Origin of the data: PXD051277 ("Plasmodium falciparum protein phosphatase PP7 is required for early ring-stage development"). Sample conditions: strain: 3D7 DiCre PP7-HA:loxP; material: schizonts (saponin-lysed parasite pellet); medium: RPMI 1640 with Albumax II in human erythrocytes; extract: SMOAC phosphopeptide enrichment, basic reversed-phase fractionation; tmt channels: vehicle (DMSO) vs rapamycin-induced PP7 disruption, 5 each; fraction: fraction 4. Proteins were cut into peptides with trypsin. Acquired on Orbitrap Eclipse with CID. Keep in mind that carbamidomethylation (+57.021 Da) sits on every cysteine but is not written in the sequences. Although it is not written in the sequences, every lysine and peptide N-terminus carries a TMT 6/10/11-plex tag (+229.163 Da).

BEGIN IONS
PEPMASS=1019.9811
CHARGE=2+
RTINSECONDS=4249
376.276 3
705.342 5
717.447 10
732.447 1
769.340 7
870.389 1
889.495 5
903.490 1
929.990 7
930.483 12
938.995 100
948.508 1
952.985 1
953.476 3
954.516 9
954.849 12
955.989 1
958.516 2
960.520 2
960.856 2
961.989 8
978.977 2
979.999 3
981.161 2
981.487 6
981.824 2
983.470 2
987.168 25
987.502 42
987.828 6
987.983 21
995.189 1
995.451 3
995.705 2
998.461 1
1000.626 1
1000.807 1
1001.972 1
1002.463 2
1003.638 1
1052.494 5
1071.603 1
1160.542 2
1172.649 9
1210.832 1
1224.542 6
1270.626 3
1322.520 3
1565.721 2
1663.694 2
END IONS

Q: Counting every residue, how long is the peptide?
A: 13 residues.

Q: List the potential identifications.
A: M[+15.9949]NYDTLS[+79.9663]GDNNIK, probability 99%

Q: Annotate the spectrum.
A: y1 at 376.276, b4-CH4SO at 705.342, y4 at 717.447, b4 at 769.340, b5 at 870.389, y6 at 889.495, y7-H3PO4 at 958.516, b6 at 983.470, parent-CH4SO 2+ at 987.983, b7-H3PO4 at 1052.494, y8-H3PO4 at 1071.603, y9-H3PO4 at 1172.649, b9-H3PO4 at 1224.542, y9 at 1270.626, b9 at 1322.520, b12-H3PO4 at 1565.721, b12 at 1663.694

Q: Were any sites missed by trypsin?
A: There are none.

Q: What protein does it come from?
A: Chorein N-terminal domain-containing protein (PF3D7_0522400, C0H4F8), residues 3167 to 3179.

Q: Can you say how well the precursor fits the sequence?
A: Taking 1019.9815 as the calculated m/z, the error equals -0.4 ppm.